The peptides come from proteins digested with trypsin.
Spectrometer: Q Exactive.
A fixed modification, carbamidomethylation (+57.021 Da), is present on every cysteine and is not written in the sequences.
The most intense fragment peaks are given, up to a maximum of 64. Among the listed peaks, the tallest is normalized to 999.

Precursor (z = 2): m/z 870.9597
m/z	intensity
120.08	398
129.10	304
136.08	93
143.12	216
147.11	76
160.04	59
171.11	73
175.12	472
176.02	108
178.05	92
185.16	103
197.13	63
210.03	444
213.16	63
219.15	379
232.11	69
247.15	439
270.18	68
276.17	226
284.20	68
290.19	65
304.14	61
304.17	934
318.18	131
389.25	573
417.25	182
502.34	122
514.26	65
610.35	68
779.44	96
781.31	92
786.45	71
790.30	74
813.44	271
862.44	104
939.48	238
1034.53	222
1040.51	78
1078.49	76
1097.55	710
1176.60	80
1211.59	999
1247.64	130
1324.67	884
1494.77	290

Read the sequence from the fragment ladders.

The neutral mass is 1739.905 Da for the 2+ precursor at m/z 870.9597.

Starting from water plus a proton (19.018), the y series reads from the C-terminus:
y1 175.12: +156.10 = R
y2 276.17: +101.05 = T
y3 389.25: +113.08 = L/I
y4 502.34: +113.09 = L/I
y6 779.44: +277.10 = a gap, perhaps N + Y
y7 939.48: +160.04 = C(+57.02)
y8 1040.51: +101.03 = T
y10 1211.59: +171.08 = a gap, perhaps G + N
y11 1324.67: +113.08 = L/I
y13 1494.77: +170.10 = a gap, perhaps A + V, or G + L/I
Last y -> MH+ (whole peptide): 246.14 = a gap, perhaps F + V

b-ion series, N-terminus onward, starting at 1.007 (a proton):
b2 247.15: +246.14 = a gap, perhaps F + V
b3 304.17: +57.02 = G
b4 417.25: +113.08 = L/I

That gives [gap 246.14]GLL[gap 171.08]TC[gap 277.10]LLTR; these steps do not settle the rest. L is written for L/I.

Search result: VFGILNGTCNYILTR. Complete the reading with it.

Gap 246.14 -> VF (246.137)
Gap 171.08 -> NG (171.064)
Gap 277.10 -> NY (277.106)
Total: 1739.903 Da calculated, 1739.905 Da from the precursor.

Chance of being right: 99%
Peak labels:
imm(F) 120.08
imm(Y) 136.08
GI-CO internal 143.12
GI internal 171.11
y1 175.12
a2 219.15
b2 247.15
y2 276.17
GIL internal 284.20
b3 304.17
FGI internal 318.18
y3 389.25
b4 417.25
y4 502.34
y6 779.44
parent-NH3^2+ 862.44
y7 939.48
y8 1040.51
y9 1097.55
y10 1211.59
y11 1324.67
y13 1494.77